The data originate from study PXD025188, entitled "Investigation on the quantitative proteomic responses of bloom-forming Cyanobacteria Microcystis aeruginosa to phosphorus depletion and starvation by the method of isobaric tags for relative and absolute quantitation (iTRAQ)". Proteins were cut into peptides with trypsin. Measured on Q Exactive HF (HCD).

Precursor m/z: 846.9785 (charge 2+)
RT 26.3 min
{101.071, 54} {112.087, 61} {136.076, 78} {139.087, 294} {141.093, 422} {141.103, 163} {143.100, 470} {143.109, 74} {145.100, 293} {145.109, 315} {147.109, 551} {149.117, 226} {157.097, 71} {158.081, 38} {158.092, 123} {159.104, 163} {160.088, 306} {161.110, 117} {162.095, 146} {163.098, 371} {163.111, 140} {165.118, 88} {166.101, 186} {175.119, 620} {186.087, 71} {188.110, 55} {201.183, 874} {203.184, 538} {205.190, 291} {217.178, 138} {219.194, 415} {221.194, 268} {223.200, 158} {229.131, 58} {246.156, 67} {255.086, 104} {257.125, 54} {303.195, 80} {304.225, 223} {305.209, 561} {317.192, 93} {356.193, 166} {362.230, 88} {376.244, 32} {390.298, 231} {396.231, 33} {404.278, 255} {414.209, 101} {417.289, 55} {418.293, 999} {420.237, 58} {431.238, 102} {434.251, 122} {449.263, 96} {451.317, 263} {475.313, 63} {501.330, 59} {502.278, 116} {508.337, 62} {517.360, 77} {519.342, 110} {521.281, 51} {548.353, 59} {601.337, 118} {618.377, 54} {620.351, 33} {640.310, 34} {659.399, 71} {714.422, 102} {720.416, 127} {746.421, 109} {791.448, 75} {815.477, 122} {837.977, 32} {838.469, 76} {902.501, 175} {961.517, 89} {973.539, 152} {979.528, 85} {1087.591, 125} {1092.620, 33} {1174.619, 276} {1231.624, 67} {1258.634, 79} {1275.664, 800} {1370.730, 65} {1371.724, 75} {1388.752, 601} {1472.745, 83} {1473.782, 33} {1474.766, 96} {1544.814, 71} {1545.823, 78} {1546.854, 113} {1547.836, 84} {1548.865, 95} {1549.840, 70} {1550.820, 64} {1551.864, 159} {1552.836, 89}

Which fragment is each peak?
y1 at 175.12, y2 at 246.16, y3 at 317.19, y4 at 431.24, y5 at 502.28, y6 at 601.34, y7 at 714.42, y8 at 815.48, y9 at 902.50, y10 at 973.54, y11 at 1087.59, y12 at 1174.62, y13 at 1275.66, b1 at 418.29, b2 at 519.34, b4 at 720.42, b5 at 791.45, b7 at 979.53, b8 at 1092.62, y1-NH3 at 158.09, y2-NH3 at 229.13, y4-NH3 at 414.21, y13-NH3 at 1258.63, b2-H2O at 501.33, b7-H2O at 961.52, a1 at 390.30, precursor-H2O++ at 837.98, precursor-NH3++ at 838.47, internal-ANA at 257.13, internal-VANA at 356.19, imm R-NH3 at 112.09, cleaved tag at 305.21

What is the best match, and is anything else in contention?
(itraq8)-ITSNASTIVANAAR
Probability correct: 99%

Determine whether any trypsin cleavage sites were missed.
The peptide contains none.

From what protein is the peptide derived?
Phycocyanin beta subunit (cpcB1, B0JHB5), residues 44 to 57.

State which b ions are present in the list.
b1, b2, b4, b5, b7 and b8.